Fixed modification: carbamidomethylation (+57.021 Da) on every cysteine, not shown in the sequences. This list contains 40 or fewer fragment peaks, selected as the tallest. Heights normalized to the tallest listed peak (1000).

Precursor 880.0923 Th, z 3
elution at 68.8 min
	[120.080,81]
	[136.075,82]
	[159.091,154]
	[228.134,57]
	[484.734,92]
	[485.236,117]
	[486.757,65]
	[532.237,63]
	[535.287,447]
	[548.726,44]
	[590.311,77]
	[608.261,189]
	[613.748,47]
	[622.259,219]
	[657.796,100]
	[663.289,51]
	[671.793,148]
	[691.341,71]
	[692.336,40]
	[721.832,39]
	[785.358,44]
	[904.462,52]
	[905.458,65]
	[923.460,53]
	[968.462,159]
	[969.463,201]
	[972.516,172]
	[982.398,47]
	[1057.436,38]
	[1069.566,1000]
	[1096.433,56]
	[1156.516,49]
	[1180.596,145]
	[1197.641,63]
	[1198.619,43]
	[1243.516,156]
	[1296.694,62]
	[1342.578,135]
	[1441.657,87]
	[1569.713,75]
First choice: WAEDQHSQGGFVVQPPALWQTEK (0.90)
Modifications: none
Formula: C120H172N32O36
Monoisotopic mass: 2637.2612 Da
Precursor mass error: -2.3 ppm
Explained intensity: 69%
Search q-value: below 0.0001
Source protein: L-amino-acid oxidase (IL4I1, Q96RQ9)
Taxon: Homo sapiens
Precursor neutral mass: 2637.255 Da
Identified fragments:
- y5, 691.341
- y8, 972.516
- y8 2+, 486.757
- y9, 1069.566
- y9 2+, 535.287
- y11, 1296.694
- b8, 982.398
- b10, 1096.433
- b10 2+, 548.726
- b11, 1243.516
- b11 2+, 622.259
- b12, 1342.578
- b12 2+, 671.793
- b13, 1441.657
- b14, 1569.713
- b14 2+, 785.358
- y10-NH3, 1180.596
- y10-H2O 2+, 590.311
- b11-NH3 2+, 613.748
- internal VQ, 228.134
- immonium F, 120.080
- immonium W, 159.091

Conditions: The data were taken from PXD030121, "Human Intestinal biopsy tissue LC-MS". Material from Homo sapiens was analysed. Experimental condition: material: colon biopsy tissue; clinical group: severe ulcerative colitis; treatment: none (no infliximab history). The enzyme used for digestion was trypsin. Fragmentation was carried out by HCD, with Orbitrap Exploris 480 as the instrument.